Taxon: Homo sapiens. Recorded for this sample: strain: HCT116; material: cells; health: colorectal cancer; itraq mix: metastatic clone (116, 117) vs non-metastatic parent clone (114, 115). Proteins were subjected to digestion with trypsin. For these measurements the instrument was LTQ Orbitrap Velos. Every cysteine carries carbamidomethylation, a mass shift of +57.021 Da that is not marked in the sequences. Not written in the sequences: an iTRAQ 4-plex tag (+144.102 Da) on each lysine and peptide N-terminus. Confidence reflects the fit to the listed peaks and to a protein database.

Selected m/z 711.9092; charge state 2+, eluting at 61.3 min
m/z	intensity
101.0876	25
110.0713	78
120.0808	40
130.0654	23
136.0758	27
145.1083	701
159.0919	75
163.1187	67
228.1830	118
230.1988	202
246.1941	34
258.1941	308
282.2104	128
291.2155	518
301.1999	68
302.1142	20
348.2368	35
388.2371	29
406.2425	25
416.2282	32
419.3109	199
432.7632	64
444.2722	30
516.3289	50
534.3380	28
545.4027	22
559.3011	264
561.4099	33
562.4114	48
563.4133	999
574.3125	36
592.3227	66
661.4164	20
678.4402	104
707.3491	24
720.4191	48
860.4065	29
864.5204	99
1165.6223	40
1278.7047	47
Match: LWDWDKK, 0.99
Monoisotopic mass: 1421.8033 Da
Precursor mass error: +0.4 ppm
Cleavages seen: 6 of 6
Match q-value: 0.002
From protein: Coatomer subunit beta' (COPB2, P35606)
Protein positions: 125-131
Neutral mass: 1421.804 Da
Residues the ladder does not order: none
Explained peaks:
101.0876	25	n/a
110.0713	78	n/a
120.0808	40	n/a
130.0654	23	n/a
136.0758	27	n/a
145.1083	701	intact tag
159.0919	75	imm W
163.1187	67	n/a
228.1830	118	n/a
230.1988	202	a1
246.1941	34	n/a
258.1941	308	b1
282.2104	128	n/a
291.2155	518	y1
301.1999	68	n/a
302.1142	20	internal WD
348.2368	35	n/a
388.2371	29	internal DK
406.2425	25	n/a
416.2282	32	n/a
419.3109	199	n/a
432.7632	64	y4^2
444.2722	30	b2
516.3289	50	n/a
534.3380	28	n/a
545.4027	22	y2-H2O
559.3011	264	b3
561.4099	33	n/a
562.4114	48	n/a
563.4133	999	y2
574.3125	36	y6-H2O^2
592.3227	66	n/a
661.4164	20	y3-NH3
678.4402	104	y3
707.3491	24	n/a
720.4191	48	n/a
860.4065	29	b5
864.5204	99	y4
1165.6223	40	y6
1278.7047	47	n/a